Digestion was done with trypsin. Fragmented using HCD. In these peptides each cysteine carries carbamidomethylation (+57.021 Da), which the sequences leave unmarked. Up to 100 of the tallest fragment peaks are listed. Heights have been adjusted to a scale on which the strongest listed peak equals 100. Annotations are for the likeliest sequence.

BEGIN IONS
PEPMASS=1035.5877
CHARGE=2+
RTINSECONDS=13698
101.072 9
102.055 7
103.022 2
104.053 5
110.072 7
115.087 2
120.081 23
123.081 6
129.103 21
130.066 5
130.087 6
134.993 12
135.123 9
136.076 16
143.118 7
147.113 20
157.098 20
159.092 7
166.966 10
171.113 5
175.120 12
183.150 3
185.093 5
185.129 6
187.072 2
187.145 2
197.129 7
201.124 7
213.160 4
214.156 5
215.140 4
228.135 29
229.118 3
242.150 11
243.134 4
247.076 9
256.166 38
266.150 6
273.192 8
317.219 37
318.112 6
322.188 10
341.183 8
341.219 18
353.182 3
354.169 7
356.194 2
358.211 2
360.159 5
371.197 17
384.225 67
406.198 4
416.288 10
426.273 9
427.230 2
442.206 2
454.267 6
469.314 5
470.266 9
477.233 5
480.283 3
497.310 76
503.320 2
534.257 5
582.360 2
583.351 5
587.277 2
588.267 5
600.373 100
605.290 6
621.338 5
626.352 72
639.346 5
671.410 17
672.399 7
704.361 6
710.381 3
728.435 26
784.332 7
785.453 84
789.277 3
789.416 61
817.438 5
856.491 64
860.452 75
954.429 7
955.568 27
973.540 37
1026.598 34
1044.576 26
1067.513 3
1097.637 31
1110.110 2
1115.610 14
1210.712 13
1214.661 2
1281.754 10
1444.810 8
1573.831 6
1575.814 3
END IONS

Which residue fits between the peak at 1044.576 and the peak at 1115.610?
The match is alanine (A): gap 71.034, residue mass 71.037.

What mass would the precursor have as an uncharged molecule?
Using (m/z − 1.00728) × 2, the mass is 2069.161 Da.

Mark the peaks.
[(147.113, "y1 +K"), (317.219, "y3 +GI"), (416.288, "y4 +V"), (503.320, "y5 +S"), (600.373, "y6 +P"), (671.410, "y7 +A"), (728.435, "y8 +G"), (785.453, "y9 +G"), (856.491, "y10 +A"), (955.568, "y11 +V"), (1026.598, "y12 +A"), (1097.637, "y13 +A"), (1210.712, "y14 +L"), (1281.754, "y15 +A"), (1444.810, "y16 +Y"), (157.098, "b1 +(carb)-L"), (256.166, "b2 +V"), (384.225, "b3 +Q"), (497.310, "b4 +I"), (626.352, "b5 +E"), (789.416, "b6 +Y"), (860.452, "b7 +A"), (973.540, "b8 +L"), (1044.576, "b9 +A"), (1115.610, "b10 +A"), (130.087, "y1-NH3"), (582.360, "y6-H2O"), (583.351, "y6-NH3"), (480.283, "b4-NH3"), (129.103, "a1"), (469.314, "a4"), (143.118, "AV-CO internal"), (171.113, "AV internal"), (185.093, "PS internal"), (185.129, "AL internal"), (214.156, "QI-CO internal"), (215.140, "IE-CO internal"), (228.135, "VQ internal"), (242.150, "QI internal"), (243.134, "IE internal"), (341.183, "PSVG internal"), (341.219, "VQI internal"), (406.198, "IEY internal"), (454.267, "PSVGI internal"), (470.266, "VQIE internal"), (477.233, "IEYA internal"), (534.257, "QIEY internal"), (101.072, "imm. Q"), (102.055, "imm. E"), (136.076, "imm. Y")]

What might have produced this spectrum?
(carb)-LVQIEYALAAVAGGAPSVGIK 0.99

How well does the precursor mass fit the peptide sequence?
The theoretical m/z is 1035.5833, which gives an error of +4.2 ppm.

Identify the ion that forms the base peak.
The ion y6 accounts for m/z 600.373: the last 6 residues (PSVGIK), charge 1+.